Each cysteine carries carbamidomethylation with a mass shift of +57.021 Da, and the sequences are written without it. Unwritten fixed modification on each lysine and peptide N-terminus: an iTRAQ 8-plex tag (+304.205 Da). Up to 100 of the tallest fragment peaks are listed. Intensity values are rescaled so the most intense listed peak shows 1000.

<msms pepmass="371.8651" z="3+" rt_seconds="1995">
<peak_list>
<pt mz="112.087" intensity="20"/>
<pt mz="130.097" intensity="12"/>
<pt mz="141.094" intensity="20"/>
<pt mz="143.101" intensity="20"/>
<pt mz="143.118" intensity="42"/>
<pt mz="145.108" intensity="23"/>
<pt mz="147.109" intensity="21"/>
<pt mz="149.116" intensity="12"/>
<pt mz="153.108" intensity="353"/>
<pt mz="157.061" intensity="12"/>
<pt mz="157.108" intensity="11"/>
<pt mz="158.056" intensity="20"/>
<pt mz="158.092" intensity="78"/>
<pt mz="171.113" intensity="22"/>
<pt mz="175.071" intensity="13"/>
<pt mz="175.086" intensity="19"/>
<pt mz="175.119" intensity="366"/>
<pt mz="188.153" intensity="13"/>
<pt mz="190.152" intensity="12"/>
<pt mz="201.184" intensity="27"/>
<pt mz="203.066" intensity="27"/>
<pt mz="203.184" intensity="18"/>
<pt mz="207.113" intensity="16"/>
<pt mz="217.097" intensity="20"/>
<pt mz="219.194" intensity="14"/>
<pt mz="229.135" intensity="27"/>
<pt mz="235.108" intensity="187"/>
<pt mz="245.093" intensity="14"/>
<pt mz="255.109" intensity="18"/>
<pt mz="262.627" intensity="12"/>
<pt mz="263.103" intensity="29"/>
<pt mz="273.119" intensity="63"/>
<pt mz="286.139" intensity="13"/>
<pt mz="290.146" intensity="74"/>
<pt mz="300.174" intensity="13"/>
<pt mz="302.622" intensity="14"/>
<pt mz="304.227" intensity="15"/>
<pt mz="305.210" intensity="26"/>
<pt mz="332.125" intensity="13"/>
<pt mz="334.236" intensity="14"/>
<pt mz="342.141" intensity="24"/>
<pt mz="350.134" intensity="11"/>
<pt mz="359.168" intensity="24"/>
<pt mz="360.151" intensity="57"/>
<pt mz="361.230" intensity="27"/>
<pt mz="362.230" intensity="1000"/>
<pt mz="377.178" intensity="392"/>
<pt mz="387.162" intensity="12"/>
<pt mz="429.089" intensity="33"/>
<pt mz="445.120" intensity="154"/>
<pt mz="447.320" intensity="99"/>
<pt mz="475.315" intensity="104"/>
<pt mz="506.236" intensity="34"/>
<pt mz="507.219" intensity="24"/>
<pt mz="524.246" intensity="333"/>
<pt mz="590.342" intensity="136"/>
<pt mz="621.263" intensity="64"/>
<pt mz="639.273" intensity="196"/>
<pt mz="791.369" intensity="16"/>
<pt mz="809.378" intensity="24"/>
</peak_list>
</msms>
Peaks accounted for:
mz,ion
112.09,R-NH3 immonium
157.11,y1-H2O
158.09,y1-NH3
175.07,SD-CO internal
175.12,y1
203.07,SD internal
207.11,FS-CO internal
217.10,FS-H2O internal
235.11,FS internal
262.63,y4++
263.10,DF internal
273.12,y2-NH3
290.15,y2
305.21,tag ion
332.13,DFS-H2O internal
334.24,a1
350.13,DFS internal
359.17,y3-H2O
360.15,y3-NH3
362.23,b1
377.18,y3
447.32,a2
475.32,b2
506.24,y4-H2O
507.22,y4-NH3
524.25,y4
590.34,b3
621.26,y5-H2O
639.27,y5
Suggested sequence: GLDFSDR
Probability: 99%
Modified residues: only the fixed ones
Chemical formula: C41[13C]7H76N13[15N]O16
Calculated mass: 1112.5769 Da
Mass error: -3.1 ppm
Matched intensity: 76%
Bonds covered: 6 of 6
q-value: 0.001
From protein: Dynactin subunit 2 (Dctn2, Q6AYH5)

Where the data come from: This one is from Rattus rattus. Recorded for this sample: material: INS-1E insulinoma cells; strain: INS-1E. Peptides were produced with trypsin as the protease. Recorded with HCD fragmentation (instrument: LTQ Orbitrap Velos).